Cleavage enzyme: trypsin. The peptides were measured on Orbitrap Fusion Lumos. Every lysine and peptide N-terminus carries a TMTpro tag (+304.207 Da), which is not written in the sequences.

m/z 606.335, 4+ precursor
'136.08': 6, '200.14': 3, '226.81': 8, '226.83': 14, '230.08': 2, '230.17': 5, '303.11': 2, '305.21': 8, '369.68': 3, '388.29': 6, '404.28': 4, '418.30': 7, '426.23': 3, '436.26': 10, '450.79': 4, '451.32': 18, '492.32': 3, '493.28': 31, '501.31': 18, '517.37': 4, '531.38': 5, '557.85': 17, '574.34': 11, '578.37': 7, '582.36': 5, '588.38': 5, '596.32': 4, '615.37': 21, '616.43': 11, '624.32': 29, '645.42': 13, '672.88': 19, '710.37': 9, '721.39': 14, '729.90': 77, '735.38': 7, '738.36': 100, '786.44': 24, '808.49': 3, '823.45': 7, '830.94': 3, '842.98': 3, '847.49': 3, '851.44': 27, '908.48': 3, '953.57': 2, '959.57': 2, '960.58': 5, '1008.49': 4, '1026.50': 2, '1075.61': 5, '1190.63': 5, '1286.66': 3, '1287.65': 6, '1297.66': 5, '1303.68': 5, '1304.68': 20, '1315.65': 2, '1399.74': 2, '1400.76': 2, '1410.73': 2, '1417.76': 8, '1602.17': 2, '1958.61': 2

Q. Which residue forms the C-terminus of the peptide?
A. The residue is lysine (K).

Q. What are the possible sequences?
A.
1. MGMNIINDDITGRVHK, probability 99%

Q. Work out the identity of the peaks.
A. ND internal 230.08, GMN internal 303.11, cleaved tag 305.21, b_1 436.26, y_5^2 450.79, y_1 451.32, b_2 493.28, y_6^2 501.31, y_7^2 557.85, y_2 588.38, a_3 596.32, y_8^2 615.37, b_3 624.32, y_9^2 672.88, a_4 710.37, y_10-NH3^2 721.39, y_10^2 729.90, b_4 738.36, y_11^2 786.44, a_5 823.45, y_12^2 842.98, b_5 851.44